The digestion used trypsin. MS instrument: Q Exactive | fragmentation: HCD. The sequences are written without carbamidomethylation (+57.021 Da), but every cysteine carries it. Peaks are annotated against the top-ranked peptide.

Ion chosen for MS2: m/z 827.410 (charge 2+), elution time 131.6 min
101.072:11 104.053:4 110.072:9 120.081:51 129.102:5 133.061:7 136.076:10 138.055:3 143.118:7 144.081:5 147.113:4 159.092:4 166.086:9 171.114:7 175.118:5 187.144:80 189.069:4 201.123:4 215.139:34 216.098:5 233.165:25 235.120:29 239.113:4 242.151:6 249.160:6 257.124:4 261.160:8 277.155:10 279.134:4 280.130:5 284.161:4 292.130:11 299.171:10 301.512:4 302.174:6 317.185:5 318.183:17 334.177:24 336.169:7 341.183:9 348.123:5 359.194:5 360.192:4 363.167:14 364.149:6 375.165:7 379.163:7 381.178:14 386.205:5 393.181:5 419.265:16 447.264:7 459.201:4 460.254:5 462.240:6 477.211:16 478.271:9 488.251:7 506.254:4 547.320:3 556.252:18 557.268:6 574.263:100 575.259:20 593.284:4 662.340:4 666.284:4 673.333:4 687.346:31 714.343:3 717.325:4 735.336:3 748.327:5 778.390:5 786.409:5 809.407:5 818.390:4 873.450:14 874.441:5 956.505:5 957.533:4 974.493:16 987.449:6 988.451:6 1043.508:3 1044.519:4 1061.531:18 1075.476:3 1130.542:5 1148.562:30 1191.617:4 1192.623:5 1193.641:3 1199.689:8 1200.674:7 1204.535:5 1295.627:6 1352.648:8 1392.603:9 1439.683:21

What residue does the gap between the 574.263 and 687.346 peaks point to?
A difference of 113.083 is observed; it matches leucine or isoleucine (L/I), residue mass 113.084.

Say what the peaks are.
immonium H: 110.07
immonium F: 120.08
immonium Y: 136.08
a2: 187.14
int LS: 201.12
b2: 215.14
int PH: 235.12
int HT: 239.11
b3-H2O: 284.16
int SGF: 292.13
b3: 302.17
int PHT: 336.17
b4-H2O: 341.18
b4: 359.19
int SGFS: 379.16
y4-H2O: 459.20
y4: 477.21
b5-H2O: 488.25
y5-H2O: 556.25
y5: 574.26
y6: 687.35
y7: 786.41
y8: 873.45
y9: 974.49
y10-H2O: 1043.51
y10-H2O isotope: 1044.52
y10: 1061.53
y11-H2O: 1130.54
y11: 1148.56
y12: 1295.63
y13: 1352.65
y14: 1439.68

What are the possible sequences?
TLSGFSSTSVLPHTGY (99%)

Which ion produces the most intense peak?
m/z 574.263 is due to y5, that is, the last 5 residues (PHTGY), charge 1+.

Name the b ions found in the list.
b2, b3 and b4.

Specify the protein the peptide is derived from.
U4/U6 small nuclear ribonucleoprotein Prp31 (PRPF31, Q8WWY3, Homo sapiens), residues 258 to 273 (other genes whose proteins hold it: 10).